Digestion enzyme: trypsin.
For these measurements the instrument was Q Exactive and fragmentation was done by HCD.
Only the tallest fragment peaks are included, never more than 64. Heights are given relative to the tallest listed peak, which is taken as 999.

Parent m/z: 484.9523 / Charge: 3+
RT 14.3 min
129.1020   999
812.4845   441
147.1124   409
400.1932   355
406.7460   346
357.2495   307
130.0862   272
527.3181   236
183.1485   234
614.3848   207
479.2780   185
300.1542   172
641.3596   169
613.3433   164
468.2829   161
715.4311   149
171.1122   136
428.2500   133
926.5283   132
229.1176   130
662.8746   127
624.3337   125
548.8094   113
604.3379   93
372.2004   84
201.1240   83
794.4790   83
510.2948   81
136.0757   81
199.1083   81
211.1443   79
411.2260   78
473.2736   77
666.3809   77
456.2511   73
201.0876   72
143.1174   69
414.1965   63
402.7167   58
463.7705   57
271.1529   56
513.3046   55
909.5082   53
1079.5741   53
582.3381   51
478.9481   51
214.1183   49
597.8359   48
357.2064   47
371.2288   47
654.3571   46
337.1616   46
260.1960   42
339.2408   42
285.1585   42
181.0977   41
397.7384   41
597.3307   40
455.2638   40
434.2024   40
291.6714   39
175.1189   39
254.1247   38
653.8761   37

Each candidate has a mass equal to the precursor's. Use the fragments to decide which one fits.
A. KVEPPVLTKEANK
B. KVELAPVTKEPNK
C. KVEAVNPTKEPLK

C. b and y ions matched in the spectrum: 5 for A, 5 for B and 17 for C.

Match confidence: confident
Peak annotations:
147.1124,y1 +K
260.1960,y2 +L
357.2495,y3 +P
614.3848,y5 +KE
715.4311,y6 +T
812.4845,y7 +P
406.7460,y7(2+)
926.5283,y8 +N
463.7705,y8(2+)
513.3046,y9(2+) +V
613.3433,y11(2+) +EA
662.8746,y12(2+) +V
428.2500,b4
527.3181,b5 +V
641.3596,b6 +N
597.3307,b11(2+)
653.8761,b12(2+) +L
129.1020,y1-H2O
130.0862,y1-NH3
339.2408,y3-H2O
468.2829,y4-H2O
794.4790,y7-H2O
397.7384,y7-H2O(2+)
909.5082,y8-NH3
604.3379,y11-H2O(2+)
654.3571,y12-NH3(2+)
211.1443,b2-NH3
411.2260,b4-NH3
510.2948,b5-NH3
624.3337,b6-NH3
1079.5741,b10-NH3
478.9481,prec-H2O(3+)
479.2780,prec-NH3(3+)
143.1174,AV-CO internal
171.1122,AV internal
181.0977,PT-H2O internal
199.1083,PT internal
201.0876,EA internal
201.1240,VE-CO internal
214.1183,VN internal
229.1176,VE internal
300.1542,VEA internal
414.1965,EAVN internal
666.3809,PTKEPL internal
597.8359,b11(2+) iso1